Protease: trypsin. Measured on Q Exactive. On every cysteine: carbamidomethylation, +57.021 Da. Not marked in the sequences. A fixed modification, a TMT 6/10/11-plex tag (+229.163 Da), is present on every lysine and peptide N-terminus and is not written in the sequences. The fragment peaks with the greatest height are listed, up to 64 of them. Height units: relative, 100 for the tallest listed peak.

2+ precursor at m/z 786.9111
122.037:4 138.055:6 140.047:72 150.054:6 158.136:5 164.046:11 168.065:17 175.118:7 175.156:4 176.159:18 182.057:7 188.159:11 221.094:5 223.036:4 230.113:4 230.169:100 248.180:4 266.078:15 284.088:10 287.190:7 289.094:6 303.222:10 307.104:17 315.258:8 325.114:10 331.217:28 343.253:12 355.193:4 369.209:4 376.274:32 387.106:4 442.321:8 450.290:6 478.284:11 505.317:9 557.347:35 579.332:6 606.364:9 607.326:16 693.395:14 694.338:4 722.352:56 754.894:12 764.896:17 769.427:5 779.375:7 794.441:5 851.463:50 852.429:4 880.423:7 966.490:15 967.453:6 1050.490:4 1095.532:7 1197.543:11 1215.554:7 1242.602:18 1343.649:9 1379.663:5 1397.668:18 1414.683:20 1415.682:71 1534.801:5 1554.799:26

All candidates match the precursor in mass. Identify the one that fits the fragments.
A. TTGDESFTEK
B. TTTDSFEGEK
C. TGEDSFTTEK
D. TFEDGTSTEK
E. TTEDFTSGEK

Chosen: D (TFEDGTSTEK).

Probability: 0.99
Fragment matches: tag ion = 230.17 | b4 = 722.35 | y6 = 851.46 | y1 = 376.27 | b1 = 331.22 | y9 = 1242.60 | b3 = 607.33 | y7 = 966.49 | y4 = 693.40 | b2 = 478.28 | b9 = 1197.54 | a1 = 303.22 | y2 = 505.32 | y3 = 606.36 | b6 = 880.42 | b5 = 779.38 | y8 = 1095.53 | a3 = 579.33 | b7 = 967.45 | a2 = 450.29 | y5 = 794.44 | b8-H2O = 1050.49 | a6 = 852.43